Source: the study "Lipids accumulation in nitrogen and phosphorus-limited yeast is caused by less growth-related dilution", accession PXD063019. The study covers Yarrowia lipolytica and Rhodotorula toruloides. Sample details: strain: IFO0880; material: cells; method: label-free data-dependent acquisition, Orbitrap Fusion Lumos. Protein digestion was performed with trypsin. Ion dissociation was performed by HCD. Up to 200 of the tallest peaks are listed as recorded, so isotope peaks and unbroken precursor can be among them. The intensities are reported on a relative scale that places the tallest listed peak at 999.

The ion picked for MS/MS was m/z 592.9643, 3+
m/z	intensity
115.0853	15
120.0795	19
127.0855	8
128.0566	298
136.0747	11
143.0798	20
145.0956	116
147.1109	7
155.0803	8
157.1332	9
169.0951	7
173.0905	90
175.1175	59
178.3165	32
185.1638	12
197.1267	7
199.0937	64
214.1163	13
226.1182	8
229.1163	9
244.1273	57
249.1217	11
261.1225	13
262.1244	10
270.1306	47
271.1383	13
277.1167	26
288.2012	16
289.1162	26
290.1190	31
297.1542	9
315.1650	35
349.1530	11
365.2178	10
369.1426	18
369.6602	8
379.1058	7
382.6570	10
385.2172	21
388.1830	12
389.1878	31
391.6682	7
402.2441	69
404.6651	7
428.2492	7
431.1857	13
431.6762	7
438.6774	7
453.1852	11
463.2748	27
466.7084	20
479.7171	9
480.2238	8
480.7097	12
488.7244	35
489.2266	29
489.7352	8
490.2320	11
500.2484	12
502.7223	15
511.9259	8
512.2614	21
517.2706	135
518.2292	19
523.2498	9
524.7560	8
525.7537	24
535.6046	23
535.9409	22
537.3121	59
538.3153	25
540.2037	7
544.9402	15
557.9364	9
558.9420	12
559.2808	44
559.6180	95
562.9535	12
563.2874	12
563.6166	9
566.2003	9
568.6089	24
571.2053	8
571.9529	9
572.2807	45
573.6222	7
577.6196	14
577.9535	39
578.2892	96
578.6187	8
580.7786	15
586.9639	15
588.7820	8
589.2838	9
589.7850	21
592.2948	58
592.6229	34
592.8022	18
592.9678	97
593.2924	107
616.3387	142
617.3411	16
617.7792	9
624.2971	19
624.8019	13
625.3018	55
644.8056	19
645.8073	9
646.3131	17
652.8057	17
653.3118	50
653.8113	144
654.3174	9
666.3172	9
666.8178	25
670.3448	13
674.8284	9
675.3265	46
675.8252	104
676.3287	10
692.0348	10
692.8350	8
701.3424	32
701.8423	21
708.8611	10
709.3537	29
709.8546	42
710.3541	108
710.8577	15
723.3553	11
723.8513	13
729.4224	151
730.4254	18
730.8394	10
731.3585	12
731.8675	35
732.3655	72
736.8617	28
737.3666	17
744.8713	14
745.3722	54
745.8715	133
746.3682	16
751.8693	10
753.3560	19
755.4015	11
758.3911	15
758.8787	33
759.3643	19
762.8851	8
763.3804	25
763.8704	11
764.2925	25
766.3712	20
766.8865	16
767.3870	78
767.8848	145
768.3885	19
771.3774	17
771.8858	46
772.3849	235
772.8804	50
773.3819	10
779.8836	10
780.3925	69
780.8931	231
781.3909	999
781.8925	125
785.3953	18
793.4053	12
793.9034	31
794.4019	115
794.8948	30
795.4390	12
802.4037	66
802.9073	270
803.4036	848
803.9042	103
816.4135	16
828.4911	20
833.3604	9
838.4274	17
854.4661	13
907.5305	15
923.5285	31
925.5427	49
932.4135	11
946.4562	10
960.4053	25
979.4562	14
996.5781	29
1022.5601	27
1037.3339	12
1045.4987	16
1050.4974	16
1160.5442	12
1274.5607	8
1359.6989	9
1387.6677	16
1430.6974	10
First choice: unknown